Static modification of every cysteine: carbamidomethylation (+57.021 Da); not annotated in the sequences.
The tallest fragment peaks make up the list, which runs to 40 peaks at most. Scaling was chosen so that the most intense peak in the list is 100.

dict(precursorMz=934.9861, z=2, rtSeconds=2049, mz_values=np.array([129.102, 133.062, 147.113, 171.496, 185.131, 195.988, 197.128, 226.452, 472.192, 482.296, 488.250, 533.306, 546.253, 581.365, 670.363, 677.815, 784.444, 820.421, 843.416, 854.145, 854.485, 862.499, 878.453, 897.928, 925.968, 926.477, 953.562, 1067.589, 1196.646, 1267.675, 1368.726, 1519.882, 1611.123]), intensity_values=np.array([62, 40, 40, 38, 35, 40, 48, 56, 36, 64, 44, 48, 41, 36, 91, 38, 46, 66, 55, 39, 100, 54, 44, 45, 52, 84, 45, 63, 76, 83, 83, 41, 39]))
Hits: {"IAMGQTAENVALHTGISR": "99%"}
Mods: none
Elemental formula: C78H133N25O26S
Precursor error: +0.1 ppm
Bonds covered: 10 of 17
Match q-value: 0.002
Measured neutral mass: 1867.958 Da
Peptide ends: one end was not made by the enzyme
Ions assigned:
y(5): 533.306
y(6): 670.363
y(8): 854.485
y(9): 953.562
y(10): 1067.589
y(11): 1196.646
y(12): 1267.675
y(13): 1368.726
y(17)++: 878.453
b(2): 185.131
precursor-H2O++: 925.968
precursor-NH3++: 926.477

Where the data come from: Conditions of this sample: organism: Mycobacterium smegmatis; material: cell lysate immunoprecipitate; treatment: anti-FLAG pull-down; time: 12 h growth. Enzyme: trypsin. The instrument was orbitrap, and the fragmentation method was HCD.